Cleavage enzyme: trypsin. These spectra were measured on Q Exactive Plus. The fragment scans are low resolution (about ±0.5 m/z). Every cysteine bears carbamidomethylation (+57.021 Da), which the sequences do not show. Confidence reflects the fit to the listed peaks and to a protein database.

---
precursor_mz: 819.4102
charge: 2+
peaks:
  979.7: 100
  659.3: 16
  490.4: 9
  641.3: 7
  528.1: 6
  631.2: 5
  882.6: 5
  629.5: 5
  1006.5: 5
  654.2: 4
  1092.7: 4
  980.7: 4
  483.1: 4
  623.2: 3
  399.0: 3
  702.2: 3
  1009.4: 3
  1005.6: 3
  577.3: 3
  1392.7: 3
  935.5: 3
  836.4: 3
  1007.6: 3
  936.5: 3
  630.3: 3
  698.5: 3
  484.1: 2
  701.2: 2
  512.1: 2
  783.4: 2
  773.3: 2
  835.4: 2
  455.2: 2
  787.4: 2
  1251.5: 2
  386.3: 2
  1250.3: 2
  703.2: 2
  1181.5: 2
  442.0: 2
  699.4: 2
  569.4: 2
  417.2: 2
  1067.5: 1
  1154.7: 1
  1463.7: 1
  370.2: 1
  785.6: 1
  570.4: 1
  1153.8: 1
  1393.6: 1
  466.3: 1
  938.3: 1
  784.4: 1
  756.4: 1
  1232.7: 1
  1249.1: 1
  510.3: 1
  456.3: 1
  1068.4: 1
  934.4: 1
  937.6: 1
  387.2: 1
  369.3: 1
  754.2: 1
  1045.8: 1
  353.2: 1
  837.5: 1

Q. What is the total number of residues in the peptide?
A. Residues: 15.

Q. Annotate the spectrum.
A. {"y5+": 629.5, "y8+ +PGV": 882.6, "y9+ +P": 979.7, "y9++": 490.4, "y10+ +L": 1092.7, "b6+": 659.3, "b7+ +P": 756.4, "b10+ +PGV": 1009.4, "b4-H2O+": 399.0, "b5-H2O+": 528.1, "b6-H2O+": 641.3, "b8-H2O+": 835.4, "b8-NH3+": 836.4, "y5+ isotope": 630.3, "b8-NH3+ isotope": 837.5, "y9+ isotope": 980.7}

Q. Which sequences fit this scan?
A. EDGDELPPGVNQLVR
Estimated probability: 0.99

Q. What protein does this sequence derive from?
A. DNA-directed RNA polymerase subunit beta (rpoB, P37870), residues 896 to 910.

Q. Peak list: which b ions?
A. b6, b7 and b10.

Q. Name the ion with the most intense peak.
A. m/z 979.7 is assigned as y9+, that is, the last 9 residues (PPGVNQLVR), charge 1+.